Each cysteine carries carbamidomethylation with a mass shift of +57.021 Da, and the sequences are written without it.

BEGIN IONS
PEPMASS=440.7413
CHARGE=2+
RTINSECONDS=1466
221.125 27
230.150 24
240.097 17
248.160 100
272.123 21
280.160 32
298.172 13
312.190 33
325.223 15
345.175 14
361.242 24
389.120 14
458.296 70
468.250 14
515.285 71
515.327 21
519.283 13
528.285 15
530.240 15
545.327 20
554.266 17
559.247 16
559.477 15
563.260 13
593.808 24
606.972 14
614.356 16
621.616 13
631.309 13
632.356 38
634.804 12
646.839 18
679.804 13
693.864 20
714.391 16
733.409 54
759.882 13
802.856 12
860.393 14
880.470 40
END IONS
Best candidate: FTSSPITK (99%)
Modified residues: none | Elemental formula: C40H65N9O13 | Calculated monoisotopic mass: 879.4702 Da | Precursor error: -2.4 ppm | Intensity explained: 48% | Cleavages seen: 6 of 7 | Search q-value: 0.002 | Measured neutral mass: 879.468 Da | Cleavage: one end was not made by the enzyme
Peak identities: a2 = 221.125, y2-H2O = 230.150, y2 = 248.160, internal SSP = 272.123, internal PIT = 312.190, y3 = 361.242, y4 = 458.296, y5 = 545.327, y6-H2O = 614.356, y6 = 632.356, y7 = 733.409, parent = 880.470

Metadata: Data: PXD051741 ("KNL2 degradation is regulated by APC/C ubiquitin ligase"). The material is from Arabidopsis thaliana. The study asks how the kinetochore protein KNL2 is degraded in Arabidopsis and tests the role of the APC/C ubiquitin ligase. Tagged KNL2 was affinity-purified from Arabidopsis suspension cells, and the co-purified proteins were identified by gel-based LC-MS/MS to find interaction partners, including ubiquitin-pathway proteins. Sample details: extract: IgG bead affinity purification, in-gel tryptic digest. Protease: trypsin. Instrument of acquisition: maXis.